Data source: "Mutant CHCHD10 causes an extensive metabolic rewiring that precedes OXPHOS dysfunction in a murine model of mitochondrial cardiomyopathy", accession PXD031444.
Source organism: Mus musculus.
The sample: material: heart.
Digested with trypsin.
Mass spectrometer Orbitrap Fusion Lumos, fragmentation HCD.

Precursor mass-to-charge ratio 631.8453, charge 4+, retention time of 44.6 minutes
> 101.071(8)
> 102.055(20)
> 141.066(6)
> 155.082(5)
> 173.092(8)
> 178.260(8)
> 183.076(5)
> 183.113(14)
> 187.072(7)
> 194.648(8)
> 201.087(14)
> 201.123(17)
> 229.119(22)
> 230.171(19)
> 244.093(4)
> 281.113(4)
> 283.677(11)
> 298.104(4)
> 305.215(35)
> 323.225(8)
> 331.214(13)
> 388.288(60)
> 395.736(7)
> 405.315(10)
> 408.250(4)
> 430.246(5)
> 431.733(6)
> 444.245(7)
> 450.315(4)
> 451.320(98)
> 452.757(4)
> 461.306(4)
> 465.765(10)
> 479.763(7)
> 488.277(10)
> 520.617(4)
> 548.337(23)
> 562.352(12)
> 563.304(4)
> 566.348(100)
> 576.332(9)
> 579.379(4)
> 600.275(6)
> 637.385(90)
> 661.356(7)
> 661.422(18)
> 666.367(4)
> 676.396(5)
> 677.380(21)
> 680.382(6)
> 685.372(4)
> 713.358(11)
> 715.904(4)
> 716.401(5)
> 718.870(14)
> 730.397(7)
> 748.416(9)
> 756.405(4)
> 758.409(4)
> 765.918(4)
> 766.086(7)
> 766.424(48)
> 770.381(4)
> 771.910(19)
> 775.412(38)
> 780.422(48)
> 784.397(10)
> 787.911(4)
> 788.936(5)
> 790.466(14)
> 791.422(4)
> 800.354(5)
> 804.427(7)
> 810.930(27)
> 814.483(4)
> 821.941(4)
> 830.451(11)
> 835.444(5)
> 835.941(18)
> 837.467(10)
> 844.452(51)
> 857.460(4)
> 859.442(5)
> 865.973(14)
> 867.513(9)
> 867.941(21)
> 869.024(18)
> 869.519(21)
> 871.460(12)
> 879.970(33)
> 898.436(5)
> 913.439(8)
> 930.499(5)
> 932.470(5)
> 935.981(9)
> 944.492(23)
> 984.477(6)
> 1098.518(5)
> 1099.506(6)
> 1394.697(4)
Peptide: LDK[TMTpro]ENAIDRAEQAEADK[TMTpro] [tentative]; else LDK[TMTpro]ENALDRAEQAEADK[TMTpro] [tentative]
Mass alone cannot separate the I and L versions.
Measured neutral mass: 2523.352 Da
Peak identities for the leading candidate:
566.348 y(2)
451.320 y(1)
637.385 y(3)
844.452 b(12)^2
780.422 b(11)^2
766.424 y(4)
775.412 y(11)^2
305.215 whole tag
879.970 b(13)^2
810.930 y(12)^2
944.492 b(14)^2
548.337 y(2)-18
229.119 b(2)
677.380 int(DK[TMTpro]E)
102.055 imm E
771.910 b(11)-17^2
661.422 b(3)
835.941 b(12)-17^2
201.123 a(2)
718.870 y(10)^2
790.466 b(4)
201.087 int(AE)
331.214 b(3)^2
562.352 int(K[TMTpro]E)
871.460 b(13)-17^2
283.677 y(2)^2
488.277 b(6)^2
837.467 y(5)
748.416 y(4)-18
935.981 b(14)-17^2
101.071 imm Q
173.092 int(AE-28)
766.086 y(15)^3
661.356 y(9)^2
444.245 b(5)-17^2
804.427 y(16)^3
479.763 b(6)-17^2
187.072 int(AD)
395.736 b(4)^2
680.382 b(9)^2
676.396 int(K[TMTpro]EN)
716.401 b(10)^2 M+1
932.470 y(14)^2
859.442 y(13)-17^2
183.076 int(AE-18)
835.444 b(12)-18^2
244.093 int(EN)
452.757 b(5)^2
715.904 b(10)^2
520.617 b(11)^3
791.422 int(DK[TMTpro]EN)
563.304 b(12)^3